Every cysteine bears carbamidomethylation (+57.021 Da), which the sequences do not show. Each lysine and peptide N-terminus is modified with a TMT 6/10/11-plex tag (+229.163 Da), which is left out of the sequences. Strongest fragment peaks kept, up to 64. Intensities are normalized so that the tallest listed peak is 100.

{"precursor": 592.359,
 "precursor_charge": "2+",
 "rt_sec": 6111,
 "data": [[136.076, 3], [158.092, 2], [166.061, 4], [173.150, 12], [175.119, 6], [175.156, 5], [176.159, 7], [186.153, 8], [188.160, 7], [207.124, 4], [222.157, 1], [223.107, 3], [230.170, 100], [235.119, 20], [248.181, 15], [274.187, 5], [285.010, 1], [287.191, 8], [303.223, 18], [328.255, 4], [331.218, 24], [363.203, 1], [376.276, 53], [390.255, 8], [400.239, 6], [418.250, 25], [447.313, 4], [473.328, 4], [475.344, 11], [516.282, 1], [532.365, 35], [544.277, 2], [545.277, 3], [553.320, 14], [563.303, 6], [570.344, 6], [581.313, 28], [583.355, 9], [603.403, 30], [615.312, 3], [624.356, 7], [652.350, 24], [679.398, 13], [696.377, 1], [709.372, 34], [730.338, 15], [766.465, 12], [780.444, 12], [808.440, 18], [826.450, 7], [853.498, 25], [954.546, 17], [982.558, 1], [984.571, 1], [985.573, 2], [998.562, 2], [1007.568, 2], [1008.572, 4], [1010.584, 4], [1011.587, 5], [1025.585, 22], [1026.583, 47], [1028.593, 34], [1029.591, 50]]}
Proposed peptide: TSYAGVK (0.99)
PTMs: only the fixed ones
Molecular formula: C48[13C]8H92N10[15N]2O15
Monoisotopic mass: 1182.7014 Da
Explained intensity: 58%
Bonds covered: 6 of 6
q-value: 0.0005
Measured neutral mass: 1182.703 Da
Fragment matches:
tag ion	230.170
y1	376.276
y3	532.365
b5	709.372
y4	603.403
b3	581.313
b2	418.250
y6	853.498
b1	331.218
b4	652.350
b6	808.440
a1	303.223
a3	553.320
a6	780.444
y5	766.465
y2	475.344
p-H2O^2+	583.355
a2	390.255
a4	624.356
b3-H2O	563.303
b2-H2O	400.239
Y immonium	136.076

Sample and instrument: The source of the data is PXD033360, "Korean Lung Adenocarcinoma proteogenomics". Taxon: Homo sapiens. Experimental condition: material: lung tissue; clinical group: never-smoker lung adenocarcinoma without EGFR or ALK alteration; extract: tryptic peptides, high-pH reversed-phase fraction, global proteome; fraction: 7. Cleavage enzyme: trypsin. Tandem mass spectra were obtained on Q Exactive by means of HCD fragmentation.